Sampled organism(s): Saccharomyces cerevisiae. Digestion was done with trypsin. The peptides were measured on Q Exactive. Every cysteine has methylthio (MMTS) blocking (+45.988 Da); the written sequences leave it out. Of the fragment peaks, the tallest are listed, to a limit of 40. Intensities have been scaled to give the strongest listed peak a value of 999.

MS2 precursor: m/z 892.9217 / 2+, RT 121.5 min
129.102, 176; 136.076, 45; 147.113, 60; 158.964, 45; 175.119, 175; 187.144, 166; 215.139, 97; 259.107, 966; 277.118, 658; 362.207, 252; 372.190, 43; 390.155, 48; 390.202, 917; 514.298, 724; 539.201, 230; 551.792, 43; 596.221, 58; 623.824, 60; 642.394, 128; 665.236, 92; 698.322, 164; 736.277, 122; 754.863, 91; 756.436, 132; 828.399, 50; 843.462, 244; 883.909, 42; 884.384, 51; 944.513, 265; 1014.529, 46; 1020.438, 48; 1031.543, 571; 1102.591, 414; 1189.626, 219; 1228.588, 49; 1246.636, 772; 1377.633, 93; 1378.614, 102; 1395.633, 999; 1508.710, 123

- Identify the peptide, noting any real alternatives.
  (ac)-SFLCGSASTSNKPIER (confidence 99%)

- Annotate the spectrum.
  y1 at 175.119 | b2-H2O at 259.107 | b2 at 277.118 | a3 at 362.207 | b3-H2O at 372.190 | b3 at 390.202 | y4 at 514.298 | b4 at 539.201 | y10(2+) at 551.792 | b5 at 596.221 | y12(2+) at 623.824 | y5 at 642.394 | b6-H2O at 665.236 | y13(2+) at 698.322 | b7-H2O at 736.277 | y14(2+) at 754.863 | y6 at 756.436 | y15(2+) at 828.399 | y7 at 843.462 | precursor-H2O(2+) at 883.909 | y8 at 944.513 | y9-NH3 at 1014.529 | y9 at 1031.543 | y10 at 1102.591 | y11 at 1189.626 | y12 at 1246.636 | y13-H2O at 1377.633 | y13-NH3 at 1378.614 | y13 at 1395.633 | y14 at 1508.710

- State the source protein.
  GTP-binding protein RHO3 (RHO3, Q00245), residues 2 to 17.

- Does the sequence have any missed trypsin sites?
  Count: 0.